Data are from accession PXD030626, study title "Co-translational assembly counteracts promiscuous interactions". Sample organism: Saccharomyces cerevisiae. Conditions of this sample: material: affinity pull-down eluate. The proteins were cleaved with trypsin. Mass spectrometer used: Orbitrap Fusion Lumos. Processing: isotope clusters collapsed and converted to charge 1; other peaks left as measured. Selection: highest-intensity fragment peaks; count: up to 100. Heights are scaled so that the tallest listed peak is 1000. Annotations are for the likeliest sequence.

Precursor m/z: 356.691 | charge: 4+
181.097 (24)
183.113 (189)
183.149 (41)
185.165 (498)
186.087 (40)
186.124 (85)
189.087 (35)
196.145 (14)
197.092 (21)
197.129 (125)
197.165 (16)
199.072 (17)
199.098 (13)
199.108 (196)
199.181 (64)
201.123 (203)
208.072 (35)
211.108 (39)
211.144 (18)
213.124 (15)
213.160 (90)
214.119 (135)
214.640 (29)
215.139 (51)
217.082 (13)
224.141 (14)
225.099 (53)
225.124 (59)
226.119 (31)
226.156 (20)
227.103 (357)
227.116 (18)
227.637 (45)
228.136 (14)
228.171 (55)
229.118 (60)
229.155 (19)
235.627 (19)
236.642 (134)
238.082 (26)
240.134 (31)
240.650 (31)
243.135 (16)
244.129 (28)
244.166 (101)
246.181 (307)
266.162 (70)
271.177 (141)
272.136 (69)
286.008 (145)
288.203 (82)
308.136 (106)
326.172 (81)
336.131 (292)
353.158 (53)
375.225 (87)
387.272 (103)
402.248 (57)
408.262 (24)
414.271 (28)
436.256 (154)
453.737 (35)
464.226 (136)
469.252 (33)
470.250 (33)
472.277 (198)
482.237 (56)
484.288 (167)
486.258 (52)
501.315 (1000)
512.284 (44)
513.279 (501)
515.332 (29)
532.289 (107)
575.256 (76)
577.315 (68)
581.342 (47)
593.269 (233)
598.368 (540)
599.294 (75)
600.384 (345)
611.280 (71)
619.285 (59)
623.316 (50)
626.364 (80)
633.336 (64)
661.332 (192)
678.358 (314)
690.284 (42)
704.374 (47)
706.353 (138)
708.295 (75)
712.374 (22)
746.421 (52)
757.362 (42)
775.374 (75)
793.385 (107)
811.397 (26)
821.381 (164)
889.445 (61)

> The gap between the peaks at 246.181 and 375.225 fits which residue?
The observed gap, 129.044, agrees with the residue mass of glutamate (E), 129.043.

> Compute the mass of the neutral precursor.
Taking the proton mass 1.00728 off the m/z and then multiplying by 4 gives 1422.735 Da.

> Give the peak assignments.
246.181 is y2 | 336.131 is b3-H2O | 593.269 is b5-H2O | 472.277 is y4 | 821.381 is b7-H2O | 706.353 is b6-H2O | 464.226 is b4-H2O | 236.642 is y4++ | 375.225 is y3 | 611.280 is b5 | 482.237 is b4 | 228.171 is y2-H2O | 227.637 is y4-H2O++ | 189.087 is a2 | 712.374 is precursor++ | 229.155 is y2-NH3 | 199.072 is b2-H2O | 217.082 is b2

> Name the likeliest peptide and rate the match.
{"ESHKELDLPEVK": "very high"}

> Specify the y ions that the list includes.
y2, y3 and y4.